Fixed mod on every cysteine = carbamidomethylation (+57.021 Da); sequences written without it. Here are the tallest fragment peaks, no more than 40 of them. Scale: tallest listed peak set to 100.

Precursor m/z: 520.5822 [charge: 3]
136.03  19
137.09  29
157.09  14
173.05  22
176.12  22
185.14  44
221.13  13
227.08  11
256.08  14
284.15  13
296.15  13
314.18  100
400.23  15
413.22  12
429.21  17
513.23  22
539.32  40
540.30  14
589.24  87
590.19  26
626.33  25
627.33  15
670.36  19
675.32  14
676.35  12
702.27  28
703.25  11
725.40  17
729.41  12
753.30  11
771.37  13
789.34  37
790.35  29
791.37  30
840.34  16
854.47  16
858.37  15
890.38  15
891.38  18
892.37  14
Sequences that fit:
#1 K[+8.0142]PASFMTSICDER[+10.0083] 0.99
Modifications: a heavy SILAC label on K1 and a heavy SILAC label on R13 | Elemental formula: C52[13C]12H104N12[15N]6O22S2 | Calculated monoisotopic mass: 1558.7239 Da | Cleavages seen: 8 of 12 | Protein match: ATP-citrate synthase (ACLY, P53396) | Organism: Homo sapiens | Residues the ladder does not order: K1-F5
Identified fragments:
314.18	y2+
589.24	y4+
185.14	y1+
539.32	b5+
789.34	y6+
702.27	y5+
590.19	y4+ isotope
670.36	b6+
429.21	y3+
890.38	y7+
858.37	b8+
540.30	b5+ isotope
296.15	y2-H2O+
771.37	b7+
703.25	y5+ isotope

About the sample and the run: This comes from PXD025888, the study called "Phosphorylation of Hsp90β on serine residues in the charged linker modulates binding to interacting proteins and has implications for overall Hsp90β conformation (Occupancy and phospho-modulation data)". Species sampled: Homo sapiens. The experiment used Orbitrap Fusion as its mass spectrometer. Fragment m/z values are accurate only to about 0.5.